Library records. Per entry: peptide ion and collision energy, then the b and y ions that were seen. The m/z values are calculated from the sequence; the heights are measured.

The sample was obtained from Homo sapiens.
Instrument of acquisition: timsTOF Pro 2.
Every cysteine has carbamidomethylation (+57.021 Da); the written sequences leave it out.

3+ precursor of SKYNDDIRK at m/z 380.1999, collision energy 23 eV
(266.17,66) "y4++"
(303.21,78) "y2"
(362.15,82) "b6++"
(379.20,29) "b3"
(380.70,44) "y6++"
(416.30,75) "y3"
(462.23,67) "y7++"
(526.28,52) "y8++"
(531.32,100) "y4"
(608.27,20) "b5"
(646.35,66) "y5"
(723.29,75) "b6"
(760.39,70) "y6"
(923.46,79) "y7"

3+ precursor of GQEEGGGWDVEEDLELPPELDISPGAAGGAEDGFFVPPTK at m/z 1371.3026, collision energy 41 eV
(442.27,50) "y4"
(541.33,55) "y5"
(835.47,80) "y7"
(852.92,24) "y18++"
(1015.41,45) "b10"
(1185.09,51) "y24++"
(1241.63,100) "y25++"
(1321.64,52) "y13"

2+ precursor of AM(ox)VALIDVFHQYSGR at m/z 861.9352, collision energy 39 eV
(219.08,60) "b2"
(318.15,100) "b3"
(389.19,47) "b4"
(482.24,37) "y4"
(502.27,49) "b5"
(610.29,49) "y5"
(615.35,29) "b6"
(730.38,8) "b7"
(747.35,40) "y6"
(829.45,36) "b8"
(894.42,52) "y7"
(993.49,45) "y8"
(1108.52,19) "y9"
(1113.58,33) "b10"
(1221.60,24) "y10"
(1334.69,42) "y11"
(1504.79,21) "y13"

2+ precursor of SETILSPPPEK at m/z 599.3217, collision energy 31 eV
(217.08,29) "b2"
(318.13,28) "b3"
(373.21,15) "y3"
(431.21,28) "b4"
(470.26,28) "y4"
(544.30,25) "b5"
(567.31,100) "y5"
(631.33,14) "b6"
(654.35,83) "y6"
(728.38,10) "b7"
(767.43,38) "y7"
(825.44,42) "b8"
(880.51,32) "y8"
(981.56,48) "y9"
(1051.53,13) "b10"

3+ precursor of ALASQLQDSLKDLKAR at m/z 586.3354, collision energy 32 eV
(244.17,41) "y4++"
(256.17,17) "b3"
(343.20,19) "b4"
(374.25,22) "y3"
(465.79,23) "y8++"
(487.34,18) "y4"
(523.30,28) "y9++"
(578.32,25) "b11++"
(584.34,23) "b6"
(587.33,29) "y10++"
(602.36,29) "y5"
(643.88,27) "y11++"
(707.90,51) "y12++"
(730.46,22) "y6"
(751.42,37) "y13++"
(756.43,26) "b14++"
(786.94,100) "y14++"
(843.48,20) "y15++"
(843.54,7) "y7"
(930.57,19) "y8"
(1045.60,28) "y9"
(1173.66,18) "y10"
(1286.74,5) "y11"
(1414.80,16) "y12"

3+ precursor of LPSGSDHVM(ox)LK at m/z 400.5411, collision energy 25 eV
(260.20,55) "y2"
(322.18,40) "y5++"
(347.66,34) "b7++"
(379.70,41) "y6++"
(407.23,75) "y3"
(451.72,67) "y8++"
(495.24,100) "y9++"
(506.30,76) "y4"
(543.77,71) "y10++"
(557.26,24) "b6"
(643.36,22) "y5"
(758.39,22) "y6"
(845.42,33) "y7"
(902.44,48) "y8"
(989.47,60) "y9"

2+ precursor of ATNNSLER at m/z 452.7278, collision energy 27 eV
(287.14,6) "b3"
(304.16,11) "y2"
(401.18,25) "b4"
(417.25,18) "y3"
(488.21,10) "b5"
(504.28,50) "y4"
(601.29,8) "b6"
(618.32,78) "y5"
(732.36,100) "y6"
(833.41,14) "y7"